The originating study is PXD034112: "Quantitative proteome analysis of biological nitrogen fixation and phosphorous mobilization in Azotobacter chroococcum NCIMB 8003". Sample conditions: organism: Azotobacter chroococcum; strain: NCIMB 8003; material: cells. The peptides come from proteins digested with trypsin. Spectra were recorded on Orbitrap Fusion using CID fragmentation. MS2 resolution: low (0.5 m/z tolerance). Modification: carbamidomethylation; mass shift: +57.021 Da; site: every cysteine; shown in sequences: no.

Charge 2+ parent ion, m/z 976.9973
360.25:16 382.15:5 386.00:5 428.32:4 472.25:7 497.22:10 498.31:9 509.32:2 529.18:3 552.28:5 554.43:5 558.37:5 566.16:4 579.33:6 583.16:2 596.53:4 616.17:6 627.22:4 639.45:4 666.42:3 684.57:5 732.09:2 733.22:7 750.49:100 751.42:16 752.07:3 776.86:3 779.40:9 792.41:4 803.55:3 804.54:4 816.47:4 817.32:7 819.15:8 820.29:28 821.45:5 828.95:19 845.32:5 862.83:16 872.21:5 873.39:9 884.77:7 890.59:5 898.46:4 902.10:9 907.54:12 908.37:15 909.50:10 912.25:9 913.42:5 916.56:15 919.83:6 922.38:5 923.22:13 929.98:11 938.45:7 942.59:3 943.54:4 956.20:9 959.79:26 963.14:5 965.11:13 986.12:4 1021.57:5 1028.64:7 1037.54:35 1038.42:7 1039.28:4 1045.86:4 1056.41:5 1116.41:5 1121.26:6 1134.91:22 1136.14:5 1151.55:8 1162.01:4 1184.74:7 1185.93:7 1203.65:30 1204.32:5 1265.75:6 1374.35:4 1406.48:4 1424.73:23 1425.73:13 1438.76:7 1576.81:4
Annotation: y3 360.25; y4 497.22; y7 750.49; y8 821.45; y9 908.37; y10 1037.54; y13 1424.73; b8 916.56; b11 1203.65; y5-NH3 579.33; y8-NH3 804.54; y9-H2O 890.59; b8-H2O 898.46; b14-H2O 1438.76; b15-NH3 1576.81; y7 isotope 751.42; y9 isotope 909.50; y10 isotope 1038.42; y13 isotope 1425.73
Candidates:
- ALESKCNIESAPGVHGQR: 99%
Mods: only the fixed ones
Formula: C80H133N27O28S
Monoisotopic mass: 1951.9534 Da
Intensity explained: 41%
Precursor neutral mass: 1951.980 Da
Order not fixed by the main ion series: A1-K5, C6-I8, P12-V14, G16-R18